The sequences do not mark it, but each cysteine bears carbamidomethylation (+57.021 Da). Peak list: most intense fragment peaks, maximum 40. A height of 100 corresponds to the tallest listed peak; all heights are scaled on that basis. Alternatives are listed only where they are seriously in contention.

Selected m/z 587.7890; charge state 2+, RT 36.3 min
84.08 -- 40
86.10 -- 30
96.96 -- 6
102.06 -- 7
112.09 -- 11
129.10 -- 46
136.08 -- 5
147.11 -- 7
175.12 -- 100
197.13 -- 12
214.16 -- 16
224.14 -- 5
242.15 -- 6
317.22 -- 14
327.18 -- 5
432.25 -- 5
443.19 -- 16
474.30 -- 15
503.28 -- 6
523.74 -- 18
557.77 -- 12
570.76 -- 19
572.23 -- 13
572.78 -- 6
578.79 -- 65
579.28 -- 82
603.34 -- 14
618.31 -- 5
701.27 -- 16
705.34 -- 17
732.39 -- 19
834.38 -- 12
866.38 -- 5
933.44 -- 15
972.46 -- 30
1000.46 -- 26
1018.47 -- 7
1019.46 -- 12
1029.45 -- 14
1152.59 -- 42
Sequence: KYEEEVSLR + a sodium ion in place of a proton (+21.982 Da) (site open) [90%]
Assigned peaks:
ion	m/z
y1	175.12
precursor-NH3++	579.28
precursor-H2O++	578.79
K-NH3 immonium	84.08
L/I immonium	86.10
a8	972.46
b8	1000.46
y6	732.39
y8++	523.74
b5	701.27
b3	443.19
y4	474.30
y8-NH3	1029.45
y5	603.34
b4	572.23
R-NH3 immonium	112.09
E immonium	102.06
y7-NH3	866.38
Y immonium	136.08

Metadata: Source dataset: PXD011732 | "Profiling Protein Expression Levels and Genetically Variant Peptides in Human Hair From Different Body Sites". Sample from Homo sapiens. Proteins were cut into peptides with trypsin. The spectra come from Q Exactive, and fragmentation was by HCD.